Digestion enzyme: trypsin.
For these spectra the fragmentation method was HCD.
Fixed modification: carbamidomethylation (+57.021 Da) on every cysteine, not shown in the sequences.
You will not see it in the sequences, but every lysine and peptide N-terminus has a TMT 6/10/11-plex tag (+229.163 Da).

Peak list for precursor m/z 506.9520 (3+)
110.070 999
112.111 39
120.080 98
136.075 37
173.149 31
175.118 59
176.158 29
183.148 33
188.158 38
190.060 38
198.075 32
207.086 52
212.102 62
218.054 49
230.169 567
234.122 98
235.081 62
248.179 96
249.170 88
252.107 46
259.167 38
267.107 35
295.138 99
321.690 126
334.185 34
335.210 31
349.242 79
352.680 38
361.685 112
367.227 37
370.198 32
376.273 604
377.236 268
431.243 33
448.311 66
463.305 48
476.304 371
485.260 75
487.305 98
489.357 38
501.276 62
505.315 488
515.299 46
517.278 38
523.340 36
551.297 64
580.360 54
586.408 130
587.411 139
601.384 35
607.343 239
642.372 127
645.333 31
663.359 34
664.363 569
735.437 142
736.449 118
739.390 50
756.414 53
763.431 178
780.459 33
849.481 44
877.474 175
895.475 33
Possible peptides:
#1 FVMGVNHEK: very strong, 99%
Modifications: only the fixed ones
Elemental formula: C63[13C]8H113N15[15N]2O17S
Precursor error: -5.8 ppm
Matched intensity: 72%
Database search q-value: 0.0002
Measured neutral mass: 1517.834 Da
Order not shown by the fragments: none
Peak assignments:
110.070 999 imm. H
112.111 39 ?
120.080 98 imm. F
136.075 37 ?
173.149 31 ?
175.118 59 ?
176.158 29 ?
183.148 33 ?
188.158 38 ?
190.060 38 ?
198.075 32 ?
207.086 52 ?
212.102 62 ?
218.054 49 ?
230.169 567 intact tag
234.122 98 ?
235.081 62 ?
248.179 96 ?
249.170 88 ?
252.107 46 internal NH
259.167 38 ?
267.107 35 internal HE
295.138 99 ?
321.690 126 y3++
334.185 34 ?
335.210 31 ?
349.242 79 a1+
352.680 38 ?
361.685 112 ?
367.227 37 ?
370.198 32 y4-NH3++
376.273 604 y1+
377.236 268 b1+
431.243 33 ?
448.311 66 a2+
463.305 48 ?
476.304 371 b2+
485.260 75 ?
487.305 98 y2-H2O+
489.357 38 ?
501.276 62 parent-NH3+++
505.315 488 y2+
515.299 46 ?
517.278 38 ?
523.340 36 ?
551.297 64 ?
580.360 54 ?
586.408 130 ?
587.411 139 ?
601.384 35 ?
607.343 239 b3+
642.372 127 y3+
645.333 31 ?
663.359 34 ?
664.363 569 b4+
735.437 142 a5+
736.449 118 ?
739.390 50 y4-NH3+
756.414 53 y4+
763.431 178 b5+
780.459 33 ?
849.481 44 a6+
877.474 175 b6+
895.475 33 y6-NH3+